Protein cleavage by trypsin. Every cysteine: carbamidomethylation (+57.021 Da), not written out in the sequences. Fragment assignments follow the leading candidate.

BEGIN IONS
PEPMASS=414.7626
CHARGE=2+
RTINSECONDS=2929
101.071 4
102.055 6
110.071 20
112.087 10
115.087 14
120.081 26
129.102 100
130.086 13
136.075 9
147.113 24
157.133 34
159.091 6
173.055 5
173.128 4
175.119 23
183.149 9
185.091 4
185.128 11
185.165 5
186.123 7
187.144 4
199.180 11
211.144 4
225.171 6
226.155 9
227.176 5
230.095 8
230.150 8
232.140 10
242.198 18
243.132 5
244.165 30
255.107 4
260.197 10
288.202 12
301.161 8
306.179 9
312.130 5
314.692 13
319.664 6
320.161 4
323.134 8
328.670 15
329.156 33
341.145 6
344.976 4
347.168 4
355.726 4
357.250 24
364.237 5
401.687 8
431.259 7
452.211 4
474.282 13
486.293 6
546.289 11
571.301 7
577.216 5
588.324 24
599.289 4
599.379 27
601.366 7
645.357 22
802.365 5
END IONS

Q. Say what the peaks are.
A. 147.113 y1 | 244.165 y2 | 357.250 y3 | 486.293 y4 | 599.379 y5 | 364.237 y6++ | 230.150 b2 | 129.102 y1-H2O | 130.086 y1-NH3 | 226.155 y2-H2O | 355.726 y6-NH3++ | 102.055 imm. E

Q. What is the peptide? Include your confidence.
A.
* TKLELPK: 0.99